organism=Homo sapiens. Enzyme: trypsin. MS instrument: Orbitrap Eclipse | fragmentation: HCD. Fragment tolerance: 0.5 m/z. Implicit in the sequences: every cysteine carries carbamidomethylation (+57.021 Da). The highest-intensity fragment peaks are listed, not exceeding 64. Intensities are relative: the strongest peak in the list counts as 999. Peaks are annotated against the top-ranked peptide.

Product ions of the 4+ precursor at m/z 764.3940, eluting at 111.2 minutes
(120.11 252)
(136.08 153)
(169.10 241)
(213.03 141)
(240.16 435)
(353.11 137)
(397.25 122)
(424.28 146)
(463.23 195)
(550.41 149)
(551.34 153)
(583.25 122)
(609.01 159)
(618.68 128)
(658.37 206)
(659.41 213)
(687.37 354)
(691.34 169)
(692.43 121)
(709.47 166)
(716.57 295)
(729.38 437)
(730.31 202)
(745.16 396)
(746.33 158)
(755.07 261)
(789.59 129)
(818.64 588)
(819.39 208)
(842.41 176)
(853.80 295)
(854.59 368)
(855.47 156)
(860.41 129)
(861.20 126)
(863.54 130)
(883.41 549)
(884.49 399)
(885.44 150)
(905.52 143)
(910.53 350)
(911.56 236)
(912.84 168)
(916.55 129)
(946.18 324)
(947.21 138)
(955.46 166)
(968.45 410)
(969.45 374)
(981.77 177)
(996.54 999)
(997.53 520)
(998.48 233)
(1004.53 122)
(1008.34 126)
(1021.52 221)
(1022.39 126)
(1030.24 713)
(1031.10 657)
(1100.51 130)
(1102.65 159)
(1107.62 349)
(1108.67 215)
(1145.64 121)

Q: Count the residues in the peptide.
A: 29 residues in total.

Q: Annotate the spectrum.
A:
imm F 120.11
b(4)-H2O 424.28
y(3) 463.23
b(13)²⁺ 618.68
b(6) 658.37
y(19)³⁺ 687.37
y(5) 691.34
y(12)²⁺ 716.57
b(7) 729.38
b(7) iso1 730.31
y(13)²⁺ 745.16
y(14)²⁺ 818.64
b(9) 883.41
b(9) iso1 884.49
y(7) 905.52
y(16)²⁺ 910.53
y(17)²⁺ 946.18
y(18)²⁺ 981.77
b(10) 996.54
b(10) iso1 997.53
y(19)²⁺ 1030.24
y(9) 1107.62
y(9) iso1 1108.67

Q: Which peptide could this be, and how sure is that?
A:
1. RMPGTDAPGIPAALAFGPQVSDTLLDCRK	99%